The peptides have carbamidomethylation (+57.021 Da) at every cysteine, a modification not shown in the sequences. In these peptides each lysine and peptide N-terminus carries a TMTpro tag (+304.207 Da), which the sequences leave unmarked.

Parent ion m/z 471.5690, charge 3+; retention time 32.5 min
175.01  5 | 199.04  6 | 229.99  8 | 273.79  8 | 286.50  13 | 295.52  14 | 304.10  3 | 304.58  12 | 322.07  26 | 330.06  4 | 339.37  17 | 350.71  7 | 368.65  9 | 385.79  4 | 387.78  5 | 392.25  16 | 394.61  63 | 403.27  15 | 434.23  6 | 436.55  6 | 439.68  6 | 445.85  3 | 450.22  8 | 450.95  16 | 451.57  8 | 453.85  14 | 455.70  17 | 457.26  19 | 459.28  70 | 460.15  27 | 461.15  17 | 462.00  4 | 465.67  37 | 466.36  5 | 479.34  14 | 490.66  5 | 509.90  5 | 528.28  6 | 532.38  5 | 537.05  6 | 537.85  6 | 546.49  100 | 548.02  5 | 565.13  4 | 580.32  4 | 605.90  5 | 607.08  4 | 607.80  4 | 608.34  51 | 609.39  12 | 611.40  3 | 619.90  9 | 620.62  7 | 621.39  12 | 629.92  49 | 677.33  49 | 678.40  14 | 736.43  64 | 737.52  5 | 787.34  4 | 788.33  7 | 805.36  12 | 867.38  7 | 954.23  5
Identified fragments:
ion	m/z
y2 +FR	322.07
y3 +H	459.28
y4(2+) +S	273.79
y5 +M	677.33
y5(2+)	339.37
y6 +Q	805.36
y6(2+)	403.27
b1 +S	392.25
b2 +S	479.34
b3 +E	608.34
b4 +Q	736.43
b4(2+)	368.65
b5 +M	867.38
b5(2+)	434.23
b7(2+) +SH	546.49
b8(2+) +F	619.90
y4-H2O	528.28
y6-H2O	787.34
y6-NH3	788.33
a3	580.32
precursor-H2O(3+)	465.67
y3 13C	460.15
b3 13C	609.39
y5 13C	678.40
b4 13C	737.52
Best candidate: SSEQMSHFR
Estimated confidence: confident, 99%
Also possible: nothing close
Chemical formula: C53[13C]7H94N16[15N]2O19S
Matched intensity: 60%
Backbone bonds with an ion: 8 of 8
Protein match: Carbonic anhydrase 2 (Ca2, P00920)
Measured neutral mass: 1411.685 Da
Residues whose order the peaks leave open: none

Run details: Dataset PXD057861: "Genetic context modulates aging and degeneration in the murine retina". Taxon: Mus musculus. Sample conditions: material: retina; mixed conditions: nine mouse strains at 4, 12 and 18 months, both sexes, plus pooled carrier channel. Digestion enzyme: trypsin. The peptide ions were fragmented by CID; the mass spectrometer was Orbitrap Eclipse. Fragments were measured at unit resolution, so match them within 0.5 m/z.